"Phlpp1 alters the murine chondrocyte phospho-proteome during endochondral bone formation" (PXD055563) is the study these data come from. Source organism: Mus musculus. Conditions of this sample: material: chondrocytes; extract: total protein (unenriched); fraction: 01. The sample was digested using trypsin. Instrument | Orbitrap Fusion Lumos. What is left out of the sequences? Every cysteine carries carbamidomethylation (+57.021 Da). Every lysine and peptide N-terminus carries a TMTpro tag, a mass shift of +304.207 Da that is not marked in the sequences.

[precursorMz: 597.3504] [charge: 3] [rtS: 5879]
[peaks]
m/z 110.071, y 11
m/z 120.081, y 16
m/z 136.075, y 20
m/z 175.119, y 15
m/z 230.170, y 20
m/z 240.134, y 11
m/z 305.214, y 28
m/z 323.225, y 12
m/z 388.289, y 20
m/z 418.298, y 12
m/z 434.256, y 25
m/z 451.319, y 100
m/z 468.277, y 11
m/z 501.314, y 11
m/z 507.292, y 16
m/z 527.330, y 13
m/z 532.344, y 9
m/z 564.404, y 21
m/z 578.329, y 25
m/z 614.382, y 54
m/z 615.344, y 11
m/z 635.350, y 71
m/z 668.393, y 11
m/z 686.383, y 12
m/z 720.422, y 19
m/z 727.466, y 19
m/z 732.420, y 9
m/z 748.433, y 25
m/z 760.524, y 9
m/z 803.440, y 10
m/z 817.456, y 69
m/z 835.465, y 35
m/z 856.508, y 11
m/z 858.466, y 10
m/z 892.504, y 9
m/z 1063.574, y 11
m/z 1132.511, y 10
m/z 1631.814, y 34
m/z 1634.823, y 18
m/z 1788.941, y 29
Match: MAAGISVELYK
Estimated probability: 99%
Close rivals: none
PTMs: only the fixed ones | Elemental formula: C69[13C]14H138N14[15N]4O22S | Calculated mass: 1789.0305 Da | Precursor error: -0.6 ppm | Matched intensity: 55% | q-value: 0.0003 | Source protein: Retinoid-inducible serine carboxypeptidase (Scpep1, Q920A5) | Observed mass: 1789.029 Da | Residues whose order the peaks leave open: M1-A2
Ion assignments:
136.075,immonium Y
305.214,intact tag
451.319,y1
507.292,b2
578.329,b3
614.382,y2
635.350,b4
727.466,y3
748.433,b5
817.456,b6-H2O
835.465,b6
856.508,y4
1063.574,b8